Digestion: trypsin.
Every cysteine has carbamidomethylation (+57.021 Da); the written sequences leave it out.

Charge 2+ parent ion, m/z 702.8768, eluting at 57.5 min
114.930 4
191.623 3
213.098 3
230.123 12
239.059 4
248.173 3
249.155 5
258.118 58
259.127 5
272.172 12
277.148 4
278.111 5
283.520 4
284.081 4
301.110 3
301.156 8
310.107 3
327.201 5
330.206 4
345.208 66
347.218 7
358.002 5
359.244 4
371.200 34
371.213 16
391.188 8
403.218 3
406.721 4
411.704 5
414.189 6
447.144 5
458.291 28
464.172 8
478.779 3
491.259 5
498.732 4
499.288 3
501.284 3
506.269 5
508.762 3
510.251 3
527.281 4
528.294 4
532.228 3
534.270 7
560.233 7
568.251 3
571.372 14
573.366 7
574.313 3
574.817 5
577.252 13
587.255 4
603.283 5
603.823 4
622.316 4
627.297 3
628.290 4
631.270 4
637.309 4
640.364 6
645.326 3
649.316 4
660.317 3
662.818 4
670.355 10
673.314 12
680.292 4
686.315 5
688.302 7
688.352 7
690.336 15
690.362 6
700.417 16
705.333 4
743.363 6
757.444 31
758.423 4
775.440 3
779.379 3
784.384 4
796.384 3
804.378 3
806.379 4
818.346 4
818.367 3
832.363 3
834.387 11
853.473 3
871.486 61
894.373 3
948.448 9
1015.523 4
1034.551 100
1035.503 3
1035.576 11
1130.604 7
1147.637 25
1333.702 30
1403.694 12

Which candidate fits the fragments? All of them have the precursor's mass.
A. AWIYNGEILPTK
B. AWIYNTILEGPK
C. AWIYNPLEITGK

A
Count the b and y ions that match: 14 for A, 8 for B and 8 for C.

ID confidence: 99%
Identified fragments: y3 +PTK at 345.208, y4 +L at 458.291, y5 +I at 571.372, y6 +E at 700.417, y7 +G at 757.444, y8 +N at 871.486, y9 +Y at 1034.551, y10 +I at 1147.637, y10²⁺ at 574.313, y11 +W at 1333.702, b3 +AWI at 371.213, b4 +Y at 534.270, b6 +NG at 705.333, b7 +E at 834.387, y3-H2O at 327.201, y8-H2O at 853.473, y10-NH3 at 1130.604, b6-NH3 at 688.302, a7 at 806.379, int YN at 278.111